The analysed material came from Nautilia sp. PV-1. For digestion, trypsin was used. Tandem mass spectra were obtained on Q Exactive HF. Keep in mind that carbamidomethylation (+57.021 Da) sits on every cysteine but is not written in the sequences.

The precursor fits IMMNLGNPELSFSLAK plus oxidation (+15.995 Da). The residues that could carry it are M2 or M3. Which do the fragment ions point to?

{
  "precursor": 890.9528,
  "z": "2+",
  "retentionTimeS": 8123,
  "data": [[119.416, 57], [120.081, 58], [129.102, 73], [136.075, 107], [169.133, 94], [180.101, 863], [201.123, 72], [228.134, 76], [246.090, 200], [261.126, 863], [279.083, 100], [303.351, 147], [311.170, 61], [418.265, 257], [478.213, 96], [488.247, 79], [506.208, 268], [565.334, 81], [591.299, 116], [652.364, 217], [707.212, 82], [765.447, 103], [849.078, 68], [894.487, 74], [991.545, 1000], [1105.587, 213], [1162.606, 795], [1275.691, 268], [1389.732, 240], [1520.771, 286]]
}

Compatible with b2+ at 261.126 and y14+ at 1520.771: M2. Not compatible: M3. The residue carrying it is M2: IM[+15.9949]MNLGNPELSFSLAK.

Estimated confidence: confident, 99%
Annotation:
mz,ion
991.55,y9+
261.13,b2+
1162.61,y11+
1520.77,y14+
506.21,b4+
1275.69,y12+
418.27,y4+
1389.73,y13+
652.36,y6+
1105.59,y10+
246.09,int(MN)
765.45,y7+
279.08,int(M[+15.9949]M)
478.21,a4+
565.33,y5+
228.13,int(NL)
894.49,y8+
129.10,y1-H2O+
201.12,y2-NH3+
120.08,Imm-F